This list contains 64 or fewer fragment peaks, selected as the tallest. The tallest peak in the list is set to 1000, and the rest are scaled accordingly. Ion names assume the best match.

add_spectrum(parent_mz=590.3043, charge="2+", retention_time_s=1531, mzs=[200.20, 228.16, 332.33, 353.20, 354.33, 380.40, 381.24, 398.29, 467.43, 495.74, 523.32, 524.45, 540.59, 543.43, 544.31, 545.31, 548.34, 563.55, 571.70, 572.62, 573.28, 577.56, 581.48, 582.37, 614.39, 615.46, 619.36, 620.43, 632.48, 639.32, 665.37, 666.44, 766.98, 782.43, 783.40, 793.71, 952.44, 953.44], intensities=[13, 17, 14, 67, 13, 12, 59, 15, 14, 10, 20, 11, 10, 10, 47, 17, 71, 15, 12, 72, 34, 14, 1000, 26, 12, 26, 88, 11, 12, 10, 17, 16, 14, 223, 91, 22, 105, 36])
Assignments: 548.34 is y5 | 619.36 is y6 | 782.43 is y7 | 952.44 is y9 | 381.24 is b4-NH3 | 544.31 is b5-NH3 | 615.46 is b6-NH3 | 581.48 is precursor-H2O²⁺ | 545.31 is b5-NH3 13C | 620.43 is y6 13C | 783.40 is y7 13C | 953.44 is y9 13C
Possible peptides:
1. QVGIYASEGQK (secure)
Mods: none | Elemental formula: C51H82N14O18 | Calculated monoisotopic mass: 1178.5932 Da | Error: +0.8 ppm | Intensity explained: 78% | Cleavages seen: 4 of 10 | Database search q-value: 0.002 | Protein match: Pyruvate dehydrogenase E1 component (HDF16_004463, A0A7W8E5W2) | Order taken from the database: Q1-V2, G3-I4, S7-K11

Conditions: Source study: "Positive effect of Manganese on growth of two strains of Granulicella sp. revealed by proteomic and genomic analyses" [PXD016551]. The sample analysed here came from Granulicella sp. Sample details: strain: 5B5; genome: CP046444; material: cells (cytosolic protein extract); time: day 4 of growth; medium: PSYL5 medium. For digestion, trypsin was used. Fragmentation: CID; instrument: LTQ Orbitrap Velos. Fragment masses are of low resolution, good to about 0.5 m/z.